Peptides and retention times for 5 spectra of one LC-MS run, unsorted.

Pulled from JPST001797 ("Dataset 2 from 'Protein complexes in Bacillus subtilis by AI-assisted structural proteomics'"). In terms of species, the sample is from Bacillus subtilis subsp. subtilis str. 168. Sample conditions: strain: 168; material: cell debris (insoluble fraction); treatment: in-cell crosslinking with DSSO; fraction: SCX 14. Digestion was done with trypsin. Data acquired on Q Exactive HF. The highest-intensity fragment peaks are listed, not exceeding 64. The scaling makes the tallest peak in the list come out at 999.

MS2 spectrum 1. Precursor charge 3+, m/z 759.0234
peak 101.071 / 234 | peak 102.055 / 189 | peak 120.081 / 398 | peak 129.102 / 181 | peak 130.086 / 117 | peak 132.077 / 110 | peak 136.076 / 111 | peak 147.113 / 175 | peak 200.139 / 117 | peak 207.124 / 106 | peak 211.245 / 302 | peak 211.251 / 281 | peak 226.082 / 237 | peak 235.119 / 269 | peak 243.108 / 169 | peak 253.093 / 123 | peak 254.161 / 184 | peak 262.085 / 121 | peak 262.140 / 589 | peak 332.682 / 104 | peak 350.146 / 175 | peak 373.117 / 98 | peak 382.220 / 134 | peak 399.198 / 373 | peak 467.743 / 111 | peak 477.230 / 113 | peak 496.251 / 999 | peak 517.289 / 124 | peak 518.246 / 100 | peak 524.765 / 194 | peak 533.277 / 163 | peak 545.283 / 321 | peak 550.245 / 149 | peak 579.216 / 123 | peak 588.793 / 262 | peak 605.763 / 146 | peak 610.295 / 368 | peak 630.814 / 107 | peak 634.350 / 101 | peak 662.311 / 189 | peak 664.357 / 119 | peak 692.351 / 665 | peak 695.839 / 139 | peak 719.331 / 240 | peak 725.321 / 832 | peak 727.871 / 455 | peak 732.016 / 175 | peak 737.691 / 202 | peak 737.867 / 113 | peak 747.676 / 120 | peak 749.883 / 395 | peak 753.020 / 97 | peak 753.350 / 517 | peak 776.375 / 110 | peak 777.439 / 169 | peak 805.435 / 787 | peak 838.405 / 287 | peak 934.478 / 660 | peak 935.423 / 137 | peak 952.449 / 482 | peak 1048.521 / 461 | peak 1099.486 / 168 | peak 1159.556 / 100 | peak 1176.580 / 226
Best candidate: RPQYFIENQM(+15.99)NIDNPHDK - 99%
Fragment annotation:
peak 101.071 / 234 "imm(Q)" | peak 102.055 / 189 "imm(E)" | peak 120.081 / 398 "imm(F)" | peak 129.102 / 181 "y1-H2O" | peak 130.086 / 117 "y1-NH3" | peak 132.077 / 110 "?" | peak 136.076 / 111 "imm(Y)" | peak 147.113 / 175 "y1" | peak 200.139 / 117 "?" | peak 207.124 / 106 "PH-CO internal" | peak 211.245 / 302 "?" | peak 211.251 / 281 "?" | peak 226.082 / 237 "?" | peak 235.119 / 269 "PH internal" | peak 243.108 / 169 "NQ internal" | peak 253.093 / 123 "HD internal" | peak 254.161 / 184 "b2" | peak 262.085 / 121 "M(+15.99)N internal" | peak 262.140 / 589 "y2" | peak 332.682 / 104 "?" | peak 350.146 / 175 "PHD internal" | peak 373.117 / 98 "?" | peak 382.220 / 134 "b3" | peak 399.198 / 373 "y3" | peak 467.743 / 111 "b7++" | peak 477.230 / 113 "?" | peak 496.251 / 999 "y4" | peak 517.289 / 124 "a4" | peak 518.246 / 100 "y9-CH4SO++" | peak 524.765 / 194 "b8++" | peak 533.277 / 163 "?" | peak 545.283 / 321 "b4" | peak 550.245 / 149 "y9++" | peak 579.216 / 123 "?" | peak 588.793 / 262 "b9++" | peak 605.763 / 146 "y10-NH3++" | peak 610.295 / 368 "y5" | peak 630.814 / 107 "?" | peak 634.350 / 101 "?" | peak 662.311 / 189 "b10++" | peak 664.357 / 119 "a5" | peak 692.351 / 665 "b5" | peak 695.839 / 139 "?" | peak 719.331 / 240 "b11++" | peak 725.321 / 832 "y6" | peak 727.871 / 455 "?" | peak 732.016 / 175 "?" | peak 737.691 / 202 "precursor-CH4SO+++" | peak 737.867 / 113 "?" | peak 747.676 / 120 "?" | peak 749.883 / 395 "?" | peak 753.020 / 97 "precursor-H2O+++" | peak 753.350 / 517 "precursor-NH3+++" | peak 776.375 / 110 "?" | peak 777.439 / 169 "a6" | peak 805.435 / 787 "b6" | peak 838.405 / 287 "y7" | peak 934.478 / 660 "b7" | peak 935.423 / 137 "y8-NH3" | peak 952.449 / 482 "y8" | peak 1048.521 / 461 "b8" | peak 1099.486 / 168 "y9" | peak 1159.556 / 100 "b9-NH3" | peak 1176.580 / 226 "b9"
Elution time: 28.7 minutes

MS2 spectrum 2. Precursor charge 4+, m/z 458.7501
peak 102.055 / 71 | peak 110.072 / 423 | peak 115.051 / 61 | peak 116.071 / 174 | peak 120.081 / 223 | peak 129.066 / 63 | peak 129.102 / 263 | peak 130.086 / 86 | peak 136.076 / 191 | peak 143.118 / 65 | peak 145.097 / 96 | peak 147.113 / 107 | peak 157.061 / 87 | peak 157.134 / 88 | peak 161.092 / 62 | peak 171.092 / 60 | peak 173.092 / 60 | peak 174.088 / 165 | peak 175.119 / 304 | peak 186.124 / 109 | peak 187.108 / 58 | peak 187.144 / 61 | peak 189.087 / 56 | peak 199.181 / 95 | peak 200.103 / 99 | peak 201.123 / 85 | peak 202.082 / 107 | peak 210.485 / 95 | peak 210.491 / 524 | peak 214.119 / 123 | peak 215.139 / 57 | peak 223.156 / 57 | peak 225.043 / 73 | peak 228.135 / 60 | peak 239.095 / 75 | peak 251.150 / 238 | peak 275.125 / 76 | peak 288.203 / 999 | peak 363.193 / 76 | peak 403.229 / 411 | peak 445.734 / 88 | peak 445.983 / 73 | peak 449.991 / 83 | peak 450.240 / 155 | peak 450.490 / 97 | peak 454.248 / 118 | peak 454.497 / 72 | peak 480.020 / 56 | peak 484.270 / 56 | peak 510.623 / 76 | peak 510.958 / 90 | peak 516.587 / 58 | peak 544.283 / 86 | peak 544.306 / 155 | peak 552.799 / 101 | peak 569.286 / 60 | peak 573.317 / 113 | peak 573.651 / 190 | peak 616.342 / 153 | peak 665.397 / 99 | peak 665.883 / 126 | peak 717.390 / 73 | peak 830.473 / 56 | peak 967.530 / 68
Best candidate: NSTAQLLHHITNVDIR - 99%
Fragment annotation:
peak 102.055 / 71 "?" | peak 110.072 / 423 "imm(H)" | peak 115.051 / 61 "?" | peak 116.071 / 174 "?" | peak 120.081 / 223 "?" | peak 129.066 / 63 "?" | peak 129.102 / 263 "?" | peak 130.086 / 86 "?" | peak 136.076 / 191 "?" | peak 143.118 / 65 "?" | peak 145.097 / 96 "TA-CO internal" | peak 147.113 / 107 "?" | peak 157.061 / 87 "?" | peak 157.134 / 88 "?" | peak 161.092 / 62 "ST-CO internal" | peak 171.092 / 60 "?" | peak 173.092 / 60 "TA internal" | peak 174.088 / 165 "a2" | peak 175.119 / 304 "y1" | peak 186.124 / 109 "NV-CO internal" | peak 187.108 / 58 "?" | peak 187.144 / 61 "IT-CO internal" | peak 189.087 / 56 "ST internal" | peak 199.181 / 95 "?" | peak 200.103 / 99 "AQ internal" | peak 201.123 / 85 "?" | peak 202.082 / 107 "b2" | peak 210.485 / 95 "?" | peak 210.491 / 524 "?" | peak 214.119 / 123 "NV internal" | peak 215.139 / 57 "IT internal" | peak 223.156 / 57 "LH-CO internal" | peak 225.043 / 73 "?" | peak 228.135 / 60 "?" | peak 239.095 / 75 "?" | peak 251.150 / 238 "LH internal" | peak 275.125 / 76 "HH internal" | peak 288.203 / 999 "y2" | peak 363.193 / 76 "?" | peak 403.229 / 411 "y3" | peak 445.734 / 88 "?" | peak 445.983 / 73 "?" | peak 449.991 / 83 "?" | peak 450.240 / 155 "?" | peak 450.490 / 97 "?" | peak 454.248 / 118 "precursor-H2O++++" | peak 454.497 / 72 "precursor-NH3++++" | peak 480.020 / 56 "?" | peak 484.270 / 56 "y8++" | peak 510.623 / 76 "y13+++" | peak 510.958 / 90 "y13+++ M+1" | peak 516.587 / 58 "?" | peak 544.283 / 86 "y9-NH3++" | peak 544.306 / 155 "y14+++" | peak 552.799 / 101 "y9++" | peak 569.286 / 60 "?" | peak 573.317 / 113 "y15+++" | peak 573.651 / 190 "y15+++ M+1" | peak 616.342 / 153 "y5" | peak 665.397 / 99 "?" | peak 665.883 / 126 "y11++" | peak 717.390 / 73 "y6" | peak 830.473 / 56 "y7" | peak 967.530 / 68 "y8"
Elution time: 45.9 minutes

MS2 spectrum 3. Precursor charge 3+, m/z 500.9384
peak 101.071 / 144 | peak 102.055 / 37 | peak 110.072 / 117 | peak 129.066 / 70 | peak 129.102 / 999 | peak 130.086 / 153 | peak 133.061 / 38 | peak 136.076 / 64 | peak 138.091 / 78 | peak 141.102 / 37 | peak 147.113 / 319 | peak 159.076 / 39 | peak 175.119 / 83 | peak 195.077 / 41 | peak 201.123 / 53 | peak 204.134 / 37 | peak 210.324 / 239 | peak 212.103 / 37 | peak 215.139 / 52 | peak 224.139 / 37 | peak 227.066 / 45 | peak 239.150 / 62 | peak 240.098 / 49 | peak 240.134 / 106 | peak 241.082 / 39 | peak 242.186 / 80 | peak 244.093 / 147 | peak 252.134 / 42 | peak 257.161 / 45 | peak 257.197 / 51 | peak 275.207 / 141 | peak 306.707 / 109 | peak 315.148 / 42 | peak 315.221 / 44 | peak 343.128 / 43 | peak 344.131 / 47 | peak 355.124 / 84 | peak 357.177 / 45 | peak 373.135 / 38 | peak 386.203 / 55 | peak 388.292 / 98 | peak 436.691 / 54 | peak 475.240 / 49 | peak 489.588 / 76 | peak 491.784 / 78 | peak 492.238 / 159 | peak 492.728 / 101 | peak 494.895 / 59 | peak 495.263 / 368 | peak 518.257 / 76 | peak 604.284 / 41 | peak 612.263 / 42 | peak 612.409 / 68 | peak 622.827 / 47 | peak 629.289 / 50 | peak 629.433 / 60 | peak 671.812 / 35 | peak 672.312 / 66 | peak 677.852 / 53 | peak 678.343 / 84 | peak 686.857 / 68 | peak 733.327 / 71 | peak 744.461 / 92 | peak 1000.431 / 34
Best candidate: KQEDQQDQLLKK - 99%
Fragment annotation:
peak 101.071 / 144 "imm(Q)" | peak 102.055 / 37 "imm(E)" | peak 110.072 / 117 "?" | peak 129.066 / 70 "?" | peak 129.102 / 999 "y1-H2O" | peak 130.086 / 153 "y1-NH3" | peak 133.061 / 38 "?" | peak 136.076 / 64 "?" | peak 138.091 / 78 "?" | peak 141.102 / 37 "?" | peak 147.113 / 319 "y1" | peak 159.076 / 39 "?" | peak 175.119 / 83 "?" | peak 195.077 / 41 "?" | peak 201.123 / 53 "?" | peak 204.134 / 37 "?" | peak 210.324 / 239 "?" | peak 212.103 / 37 "?" | peak 215.139 / 52 "?" | peak 224.139 / 37 "?" | peak 227.066 / 45 "?" | peak 239.150 / 62 "b2-H2O" | peak 240.098 / 49 "?" | peak 240.134 / 106 "b2-NH3" | peak 241.082 / 39 "?" | peak 242.186 / 80 "?" | peak 244.093 / 147 "?" | peak 252.134 / 42 "?" | peak 257.161 / 45 "b2" | peak 257.197 / 51 "y2-H2O" | peak 275.207 / 141 "y2" | peak 306.707 / 109 "y5-NH3++" | peak 315.148 / 42 "b5++" | peak 315.221 / 44 "y5++" | peak 343.128 / 43 "?" | peak 344.131 / 47 "?" | peak 355.124 / 84 "QED-H2O internal" | peak 357.177 / 45 "DQL internal" | peak 373.135 / 38 "QED internal" | peak 386.203 / 55 "b3" | peak 388.292 / 98 "y3" | peak 436.691 / 54 "b7++" | peak 475.240 / 49 "?" | peak 489.588 / 76 "?" | peak 491.784 / 78 "y8-H2O++" | peak 492.238 / 159 "?" | peak 492.728 / 101 "?" | peak 494.895 / 59 "?" | peak 495.263 / 368 "precursor-NH3+++" | peak 518.257 / 76 "?" | peak 604.284 / 41 "?" | peak 612.263 / 42 "b5-NH3" | peak 612.409 / 68 "y5-NH3" | peak 622.827 / 47 "y10++" | peak 629.289 / 50 "b5" | peak 629.433 / 60 "y5" | peak 671.812 / 35 "?" | peak 672.312 / 66 "?" | peak 677.852 / 53 "b11++" | peak 678.343 / 84 "y11-NH3++" | peak 686.857 / 68 "y11++" | peak 733.327 / 71 "?" | peak 744.461 / 92 "y6" | peak 1000.431 / 34 "b8"
Elution time: 15.8 minutes

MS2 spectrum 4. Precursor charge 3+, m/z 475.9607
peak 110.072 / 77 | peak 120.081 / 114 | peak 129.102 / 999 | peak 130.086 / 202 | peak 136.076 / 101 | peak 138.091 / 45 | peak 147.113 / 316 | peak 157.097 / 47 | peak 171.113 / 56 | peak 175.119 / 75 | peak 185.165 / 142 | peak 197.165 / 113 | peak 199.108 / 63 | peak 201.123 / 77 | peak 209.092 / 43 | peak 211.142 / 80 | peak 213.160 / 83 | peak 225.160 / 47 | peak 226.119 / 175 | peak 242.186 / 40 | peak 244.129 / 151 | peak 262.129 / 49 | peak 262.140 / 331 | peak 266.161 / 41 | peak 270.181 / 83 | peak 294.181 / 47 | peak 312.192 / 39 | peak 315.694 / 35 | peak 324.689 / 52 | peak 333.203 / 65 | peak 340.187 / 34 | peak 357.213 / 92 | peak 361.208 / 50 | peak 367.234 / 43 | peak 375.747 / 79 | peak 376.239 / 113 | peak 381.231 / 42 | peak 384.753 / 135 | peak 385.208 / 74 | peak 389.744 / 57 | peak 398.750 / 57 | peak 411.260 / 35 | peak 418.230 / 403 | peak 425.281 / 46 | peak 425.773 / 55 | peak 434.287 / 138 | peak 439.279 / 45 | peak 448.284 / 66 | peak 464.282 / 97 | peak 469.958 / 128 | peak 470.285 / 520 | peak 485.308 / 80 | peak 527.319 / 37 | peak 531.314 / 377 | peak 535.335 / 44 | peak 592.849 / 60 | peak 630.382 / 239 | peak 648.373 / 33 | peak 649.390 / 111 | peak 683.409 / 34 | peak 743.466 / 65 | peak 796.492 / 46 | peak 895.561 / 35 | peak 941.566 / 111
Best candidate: KIDKPTIVIGVDK - 99%
Fragment annotation:
peak 110.072 / 77 "?" | peak 120.081 / 114 "?" | peak 129.102 / 999 "y1-H2O" | peak 130.086 / 202 "y1-NH3" | peak 136.076 / 101 "?" | peak 138.091 / 45 "?" | peak 147.113 / 316 "y1" | peak 157.097 / 47 "GV internal" | peak 171.113 / 56 "IG internal" | peak 175.119 / 75 "?" | peak 185.165 / 142 "IV-CO internal" | peak 197.165 / 113 "?" | peak 199.108 / 63 "PT internal" | peak 201.123 / 77 "?" | peak 209.092 / 43 "?" | peak 211.142 / 80 "?" | peak 213.160 / 83 "IV internal" | peak 225.160 / 47 "b2-NH3" | peak 226.119 / 175 "?" | peak 242.186 / 40 "b2" | peak 244.129 / 151 "y2-H2O" | peak 262.129 / 49 "?" | peak 262.140 / 331 "y2" | peak 266.161 / 41 "y5++" | peak 270.181 / 83 "VIG internal" | peak 294.181 / 47 "PTI-H2O internal" | peak 312.192 / 39 "PTI internal" | peak 315.694 / 35 "y6++" | peak 324.689 / 52 "?" | peak 333.203 / 65 "b6-H2O++" | peak 340.187 / 34 "b3-NH3" | peak 357.213 / 92 "b3" | peak 361.208 / 50 "y3" | peak 367.234 / 43 "?" | peak 375.747 / 79 "?" | peak 376.239 / 113 "?" | peak 381.231 / 42 "?" | peak 384.753 / 135 "?" | peak 385.208 / 74 "IGVD internal" | peak 389.744 / 57 "b7-H2O++" | peak 398.750 / 57 "b7++" | peak 411.260 / 35 "PTIV internal" | peak 418.230 / 403 "y4" | peak 425.281 / 46 "?" | peak 425.773 / 55 "?" | peak 434.287 / 138 "?" | peak 439.279 / 45 "b8-H2O++" | peak 448.284 / 66 "b8++" | peak 464.282 / 97 "?" | peak 469.958 / 128 "precursor-H2O+++" | peak 470.285 / 520 "precursor-NH3+++" | peak 485.308 / 80 "b4" | peak 527.319 / 37 "?" | peak 531.314 / 377 "y5" | peak 535.335 / 44 "y10++" | peak 592.849 / 60 "y11++" | peak 630.382 / 239 "y6" | peak 648.373 / 33 "?" | peak 649.390 / 111 "y12++" | peak 683.409 / 34 "b6" | peak 743.466 / 65 "y7" | peak 796.492 / 46 "b7" | peak 895.561 / 35 "b8" | peak 941.566 / 111 "y9"
Elution time: 30.9 minutes

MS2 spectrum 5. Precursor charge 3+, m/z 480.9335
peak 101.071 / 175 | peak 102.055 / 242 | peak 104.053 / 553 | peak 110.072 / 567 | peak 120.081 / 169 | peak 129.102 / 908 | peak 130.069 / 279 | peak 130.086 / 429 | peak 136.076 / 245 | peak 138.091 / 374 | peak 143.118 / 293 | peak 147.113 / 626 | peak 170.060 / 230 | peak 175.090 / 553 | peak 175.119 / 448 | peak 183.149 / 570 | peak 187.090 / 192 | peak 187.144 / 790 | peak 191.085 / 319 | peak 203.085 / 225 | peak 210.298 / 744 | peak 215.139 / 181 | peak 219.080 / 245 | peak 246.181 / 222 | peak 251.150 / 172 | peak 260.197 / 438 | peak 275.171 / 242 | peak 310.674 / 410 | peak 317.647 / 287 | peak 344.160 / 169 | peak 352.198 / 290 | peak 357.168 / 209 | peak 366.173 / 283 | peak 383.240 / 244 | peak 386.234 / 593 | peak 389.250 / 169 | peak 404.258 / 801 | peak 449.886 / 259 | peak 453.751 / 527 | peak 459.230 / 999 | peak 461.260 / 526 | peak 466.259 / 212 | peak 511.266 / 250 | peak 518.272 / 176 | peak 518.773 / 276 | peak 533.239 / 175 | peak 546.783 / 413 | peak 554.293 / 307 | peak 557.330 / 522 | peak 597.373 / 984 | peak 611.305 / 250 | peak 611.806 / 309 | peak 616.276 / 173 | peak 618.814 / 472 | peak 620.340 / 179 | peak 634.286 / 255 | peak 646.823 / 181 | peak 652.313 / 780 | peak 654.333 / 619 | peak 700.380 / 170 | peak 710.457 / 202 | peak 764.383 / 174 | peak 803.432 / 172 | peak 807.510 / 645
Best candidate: M(+15.99)KQETPITLHVK - 99%
Fragment annotation:
peak 101.071 / 175 "imm(Q)" | peak 102.055 / 242 "imm(E)" | peak 104.053 / 553 "imm(M)" | peak 110.072 / 567 "imm(H)" | peak 120.081 / 169 "?" | peak 129.102 / 908 "y1-H2O" | peak 130.069 / 279 "?" | peak 130.086 / 429 "y1-NH3" | peak 136.076 / 245 "?" | peak 138.091 / 374 "?" | peak 143.118 / 293 "?" | peak 147.113 / 626 "y1" | peak 170.060 / 230 "?" | peak 175.090 / 553 "?" | peak 175.119 / 448 "?" | peak 183.149 / 570 "?" | peak 187.090 / 192 "?" | peak 187.144 / 790 "?" | peak 191.085 / 319 "?" | peak 203.085 / 225 "?" | peak 210.298 / 744 "?" | peak 215.139 / 181 "?" | peak 219.080 / 245 "?" | peak 246.181 / 222 "y2" | peak 251.150 / 172 "?" | peak 260.197 / 438 "?" | peak 275.171 / 242 "?" | peak 310.674 / 410 "?" | peak 317.647 / 287 "b5++" | peak 344.160 / 169 "?" | peak 352.198 / 290 "TLH internal" | peak 357.168 / 209 "b6-H2O++" | peak 366.173 / 283 "b6++" | peak 383.240 / 244 "y3" | peak 386.234 / 593 "?" | peak 389.250 / 169 "?" | peak 404.258 / 801 "y7++" | peak 449.886 / 259 "?" | peak 453.751 / 527 "?" | peak 459.230 / 999 "?" | peak 461.260 / 526 "?" | peak 466.259 / 212 "?" | peak 511.266 / 250 "?" | peak 518.272 / 176 "?" | peak 518.773 / 276 "?" | peak 533.239 / 175 "b4" | peak 546.783 / 413 "?" | peak 554.293 / 307 "?" | peak 557.330 / 522 "?" | peak 597.373 / 984 "y5" | peak 611.305 / 250 "?" | peak 611.806 / 309 "?" | peak 616.276 / 173 "b5-H2O" | peak 618.814 / 472 "?" | peak 620.340 / 179 "?" | peak 634.286 / 255 "b5" | peak 646.823 / 181 "?" | peak 652.313 / 780 "?" | peak 654.333 / 619 "?" | peak 700.380 / 170 "?" | peak 710.457 / 202 "y6" | peak 764.383 / 174 "?" | peak 803.432 / 172 "?" | peak 807.510 / 645 "y7"
Elution time: 21.4 minutes